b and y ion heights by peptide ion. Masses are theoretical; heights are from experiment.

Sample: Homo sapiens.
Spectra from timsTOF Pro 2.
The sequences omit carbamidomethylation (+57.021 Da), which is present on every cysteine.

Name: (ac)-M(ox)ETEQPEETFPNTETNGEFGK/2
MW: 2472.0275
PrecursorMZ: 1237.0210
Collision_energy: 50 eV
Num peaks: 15
319.0958 82 b2
351.2027 73 y3
420.1435 93 b3
549.1861 62 b4
651.3097 97 y6
677.2447 100 b5
752.3574 40 y7
881.4000 46 y8
903.3400 68 b7
1032.3827 88 b8
1133.4303 45 b9
1193.5433 47 y11
1340.6117 70 y12
1441.6594 8 y13
1592.6421 18 b13

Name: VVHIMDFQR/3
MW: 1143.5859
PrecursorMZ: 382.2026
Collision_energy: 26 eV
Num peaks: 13
303.1775 48 y2
336.2030 100 b3
449.2871 44 b4
450.2459 34 y3
473.7318 42 y7++
523.2660 52 y8++
565.2729 26 y4
580.3276 32 b5
695.3545 10 b6
696.3134 58 y5
809.3975 68 y6
842.4229 21 b7
946.4564 32 y7

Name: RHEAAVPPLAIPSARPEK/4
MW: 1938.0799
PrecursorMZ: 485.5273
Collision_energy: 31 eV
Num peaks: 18
381.2063 42 b7++
423.2099 27 b3
484.7798 32 y9++
486.2747 47 b9++
494.2470 58 b4
565.2841 61 b5
589.8482 38 y11++
600.3464 30 y5
638.3746 24 y12++
664.3525 28 b6
687.3784 55 y6
784.4312 100 y7
823.4672 13 y16++
897.5153 3 y8
968.5524 27 y9
1081.6365 23 y10
1178.6892 20 y11
1645.9271 4 y16

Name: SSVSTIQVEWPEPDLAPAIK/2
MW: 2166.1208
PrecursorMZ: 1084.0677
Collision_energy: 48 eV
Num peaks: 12
428.2867 88 y4
499.3239 92 y5
612.4079 96 y6
703.3621 23 b7
727.4349 90 y7
802.4305 56 b8
824.4876 100 y8
953.5302 54 y9
1050.5830 35 y10
1117.5524 47 b10
1236.6624 56 y11
1592.8319 22 y14

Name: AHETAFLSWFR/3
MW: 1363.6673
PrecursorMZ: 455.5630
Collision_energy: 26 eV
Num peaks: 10
298.1530 61 y4++
428.2292 6 y6++
439.1936 51 b4
508.2667 64 y3
510.2307 55 b5
595.2987 100 y4
657.2991 7 b6
708.3828 52 y5
770.3832 32 b7
857.4152 73 b8

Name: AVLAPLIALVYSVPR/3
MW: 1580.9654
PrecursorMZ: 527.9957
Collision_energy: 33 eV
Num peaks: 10
452.2867 56 b5
458.2722 33 y4
565.3708 67 b6
621.3355 48 y5
678.4549 29 b7
720.4039 100 y6
749.4920 31 b8
833.4880 47 y7
904.5251 49 y8
1017.6091 37 y9

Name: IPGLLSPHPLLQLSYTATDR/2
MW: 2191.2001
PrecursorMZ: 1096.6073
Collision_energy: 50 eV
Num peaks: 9
268.1656 100 b3
381.2496 78 b4
563.2784 70 y5
581.3657 50 b6
678.4185 52 b7
813.3737 44 y7
815.4774 55 b8
912.5302 67 b9
1280.6844 47 y11

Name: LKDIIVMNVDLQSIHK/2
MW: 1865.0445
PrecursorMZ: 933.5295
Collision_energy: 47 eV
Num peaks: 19
284.1717 40 y2
357.2133 83 b3
397.2558 69 y3
470.2973 50 b4
484.2878 23 y4
583.3813 84 b5
612.3464 51 y5
682.4498 56 b6
725.4304 64 y6
813.4903 40 b7
840.4574 69 y7
939.5258 13 y8
1026.6016 40 b9
1053.5687 39 y9
1184.6093 100 y10
1254.7126 15 b11
1283.6776 22 y11
1396.7617 26 y12
1509.8457 6 y13

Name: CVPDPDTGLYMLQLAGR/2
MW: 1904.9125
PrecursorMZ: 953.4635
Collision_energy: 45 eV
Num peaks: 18
232.1404 45 y2
260.1064 89 b2
357.1591 100 b3
416.2616 78 y4
472.1860 84 b4
544.3202 95 y5
657.4042 92 y6
684.2657 85 b6
788.4447 65 y7
951.5081 56 y8
955.4189 84 b9
1064.5922 50 y9
1121.6135 72 y10
1222.6613 56 y11
1337.6882 37 y12
1434.7410 44 y13
1549.7679 70 y14
1646.8207 48 y15

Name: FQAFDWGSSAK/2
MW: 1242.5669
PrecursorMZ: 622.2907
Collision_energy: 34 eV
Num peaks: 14
276.1343 8 b2
305.1819 16 y3
347.1714 42 b3
392.2140 15 y4
449.2354 15 y5
609.2667 13 b5
635.3148 23 y6
750.3417 16 y7
795.3461 4 b6
897.4101 11 y8
939.3995 7 b8
968.4472 100 y9
1096.5059 10 y10
1097.4686 11 b10